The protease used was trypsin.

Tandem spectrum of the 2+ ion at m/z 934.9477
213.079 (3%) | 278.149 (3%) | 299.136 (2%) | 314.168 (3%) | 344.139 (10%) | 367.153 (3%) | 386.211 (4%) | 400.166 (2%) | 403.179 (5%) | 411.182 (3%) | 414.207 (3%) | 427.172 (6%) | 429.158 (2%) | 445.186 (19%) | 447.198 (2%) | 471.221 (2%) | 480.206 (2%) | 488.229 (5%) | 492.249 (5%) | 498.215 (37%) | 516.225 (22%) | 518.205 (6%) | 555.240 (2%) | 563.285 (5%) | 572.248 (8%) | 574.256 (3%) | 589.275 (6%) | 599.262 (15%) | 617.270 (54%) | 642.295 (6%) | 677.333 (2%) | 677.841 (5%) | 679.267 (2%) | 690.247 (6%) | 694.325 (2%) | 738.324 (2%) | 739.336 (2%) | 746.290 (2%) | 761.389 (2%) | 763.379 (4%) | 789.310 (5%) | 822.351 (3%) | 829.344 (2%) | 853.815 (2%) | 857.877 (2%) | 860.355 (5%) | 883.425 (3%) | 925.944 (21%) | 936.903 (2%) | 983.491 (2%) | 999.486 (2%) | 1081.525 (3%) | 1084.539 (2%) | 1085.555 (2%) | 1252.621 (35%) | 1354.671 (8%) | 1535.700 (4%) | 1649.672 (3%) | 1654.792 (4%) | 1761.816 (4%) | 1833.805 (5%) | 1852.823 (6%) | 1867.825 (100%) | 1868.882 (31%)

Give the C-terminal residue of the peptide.
That is lysine (K).

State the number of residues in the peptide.
17 amino acid residues.

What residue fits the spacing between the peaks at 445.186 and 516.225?
The separation is 71.039, consistent with alanine (A) at residue mass 71.037.

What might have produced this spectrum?
DVETATPATINTYDVMK, probability 99%

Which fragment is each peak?
y2 at 278.149; b3 at 344.139; int(ETAT) at 403.179; b4-H2O at 427.172; b4 at 445.186; a5 at 488.229; y4 at 492.249; b5-H2O at 498.215; b5 at 516.225; a6 at 589.275; b6-H2O at 599.262; b6 at 617.270; y12^2 at 677.333; y6-NH3 at 739.336; y14^2 at 763.379; precursor-H2O^2 at 925.944; y8 at 983.491; b10 at 999.486; y9 at 1084.539; y11 at 1252.621; y15 at 1654.792; precursor at 1868.882

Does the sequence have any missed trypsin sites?
No, none.

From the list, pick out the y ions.
y2, y4, y8, y9, y11, y12, y14 and y15.